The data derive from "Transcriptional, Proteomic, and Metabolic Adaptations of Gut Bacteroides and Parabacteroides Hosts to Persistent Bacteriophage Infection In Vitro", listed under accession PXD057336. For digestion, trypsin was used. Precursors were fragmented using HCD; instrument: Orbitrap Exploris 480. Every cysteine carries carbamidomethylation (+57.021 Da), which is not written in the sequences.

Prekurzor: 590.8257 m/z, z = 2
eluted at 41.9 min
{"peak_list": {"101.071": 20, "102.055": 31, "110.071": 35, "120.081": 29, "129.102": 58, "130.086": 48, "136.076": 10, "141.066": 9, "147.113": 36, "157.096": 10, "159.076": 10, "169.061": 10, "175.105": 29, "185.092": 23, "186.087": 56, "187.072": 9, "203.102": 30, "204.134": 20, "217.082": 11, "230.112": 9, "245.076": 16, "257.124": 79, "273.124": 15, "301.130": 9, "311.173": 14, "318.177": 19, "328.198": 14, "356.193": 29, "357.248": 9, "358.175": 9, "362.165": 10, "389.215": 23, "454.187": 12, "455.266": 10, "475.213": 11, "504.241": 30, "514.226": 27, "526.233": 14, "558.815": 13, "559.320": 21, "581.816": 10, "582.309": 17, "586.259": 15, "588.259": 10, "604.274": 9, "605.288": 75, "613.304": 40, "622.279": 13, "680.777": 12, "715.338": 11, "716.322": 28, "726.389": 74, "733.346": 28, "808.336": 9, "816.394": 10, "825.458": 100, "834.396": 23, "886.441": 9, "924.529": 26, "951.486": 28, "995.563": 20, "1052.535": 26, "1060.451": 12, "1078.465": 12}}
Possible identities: {"ANAVVLVSHDR": "99%"}
Mods: none
Molecular formula: C50H85N17O16
Precursor mass error: +0.7 ppm
Share of listed intensity explained: 35%
Backbone bonds with an ion: 5 of 10
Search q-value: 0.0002
Precursor neutral mass: 1179.637 Da
Residues whose order the peaks leave open: A1-N2, V7-R11
Peak annotations: immonium H (110.071) | b2-NH3 (169.061) | b2 (186.087) | b3 (257.124) | a4 (328.198) | b4 (356.193) | b5 (455.266) | precursor-H2O++ (581.816) | precursor-NH3++ (582.309) | y5 (613.304) | y6 (726.389) | y7 (825.458) | y8 (924.529) | y9 (995.563)